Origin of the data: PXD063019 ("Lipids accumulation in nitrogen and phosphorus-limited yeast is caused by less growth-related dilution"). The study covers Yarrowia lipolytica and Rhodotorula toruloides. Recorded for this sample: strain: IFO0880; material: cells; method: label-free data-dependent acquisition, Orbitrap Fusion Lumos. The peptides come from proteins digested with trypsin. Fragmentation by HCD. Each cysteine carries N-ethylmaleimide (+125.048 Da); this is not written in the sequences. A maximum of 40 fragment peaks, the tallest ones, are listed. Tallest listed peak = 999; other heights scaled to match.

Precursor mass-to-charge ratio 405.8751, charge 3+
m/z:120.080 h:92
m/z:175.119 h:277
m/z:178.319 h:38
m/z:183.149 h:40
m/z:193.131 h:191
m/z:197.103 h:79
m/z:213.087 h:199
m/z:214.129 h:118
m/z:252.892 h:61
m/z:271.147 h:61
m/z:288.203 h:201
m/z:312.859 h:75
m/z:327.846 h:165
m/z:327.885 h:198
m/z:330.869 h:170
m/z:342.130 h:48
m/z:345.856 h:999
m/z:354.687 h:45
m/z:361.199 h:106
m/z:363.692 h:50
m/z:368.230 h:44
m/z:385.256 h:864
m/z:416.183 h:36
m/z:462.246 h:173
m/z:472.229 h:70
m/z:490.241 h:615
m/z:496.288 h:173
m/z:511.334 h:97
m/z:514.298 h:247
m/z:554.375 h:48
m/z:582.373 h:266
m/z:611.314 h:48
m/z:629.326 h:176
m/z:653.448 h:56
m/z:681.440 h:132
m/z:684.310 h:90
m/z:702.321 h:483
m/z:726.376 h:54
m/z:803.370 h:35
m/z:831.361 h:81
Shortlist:
- GRFEPDEPIR: firm, 99%
Mods: none; Molecular formula: C53H82N16O17; Calculated monoisotopic mass: 1214.6044 Da; Mass error: -0.8 ppm; Share of listed intensity explained: 66%; Bond coverage: 8 of 9; Observed mass: 1214.603 Da
Assignments: 175.119 y1+ | 288.203 y2+ | 385.256 y3+ | 193.131 y3++ | 514.298 y4+ | 629.326 y5+ | 726.376 y6+ | 363.692 y6++ | 214.129 b2+ | 361.199 b3+ | 490.241 b4+ | 702.321 b6+ | 831.361 b7+ | 416.183 b7++ | 368.230 y3-NH3+ | 496.288 y4-H2O+ | 611.314 y5-H2O+ | 354.687 y6-H2O++ | 197.103 b2-NH3+ | 472.229 b4-H2O+ | 684.310 b6-H2O+ | 462.246 a4+ | 803.370 a7+ | 213.087 internal-PD | 342.130 internal-EPD | 120.080 imm(F)